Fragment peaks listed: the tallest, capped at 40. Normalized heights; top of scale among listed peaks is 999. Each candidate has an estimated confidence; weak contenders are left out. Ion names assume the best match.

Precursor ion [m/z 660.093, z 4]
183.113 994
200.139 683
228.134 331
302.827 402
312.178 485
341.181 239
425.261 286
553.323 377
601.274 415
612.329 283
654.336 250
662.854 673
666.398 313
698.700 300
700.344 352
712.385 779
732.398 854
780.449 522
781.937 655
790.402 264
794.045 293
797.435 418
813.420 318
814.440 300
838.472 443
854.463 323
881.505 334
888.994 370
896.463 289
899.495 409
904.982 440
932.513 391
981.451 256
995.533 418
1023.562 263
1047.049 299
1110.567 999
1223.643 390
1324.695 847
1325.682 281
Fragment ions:
y5	601.274
y6 +V	700.344
y7 +L	813.420
y9 +PL	1023.562
y12(2+) +HRF	732.398
y13(2+) +V	781.937
y14(2+) +L	838.472
y15(2+) +T	888.994
y16(2+) +S	932.513
y18(2+) +ND	1047.049
b2 +QV	228.134
b19(3+)	698.700
a2	200.139
Suggested sequence: QVSTENDSTLVHRFPLLVGHMEK
Match probability: 0.99
Close rivals: n/a
Mods: none
Explained intensity: 32%
Organism: Mus musculus
Measured neutral mass: 2636.343 Da
Residues the ladder does not order: Q1-V2, S3-E5, N6-D7, H12-F14, P15-L16, H20-K23
Probably mixed in: TATNGLVTLDNTNLQIHR (3+, m/z 661.02): y2 312.178, y3 425.261, y4 553.323, y5 666.398, y6 780.449, y8 995.533, y9 1110.567, y10 1223.643, y11 1324.695

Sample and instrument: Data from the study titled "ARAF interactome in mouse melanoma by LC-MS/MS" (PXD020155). Derived from Mus musculus. Conditions of this sample: strain: NRAS-mutated mouse melanoma cells; material: cultured melanoma cells; medium: HAM F-12 with 10% fetal bovine serum; extract: anti-ARAF immunoprecipitation, on-bead tryptic digest. Peptides were generated by digestion with trypsin. MS instrument: Q Exactive HF-X | fragmentation: HCD.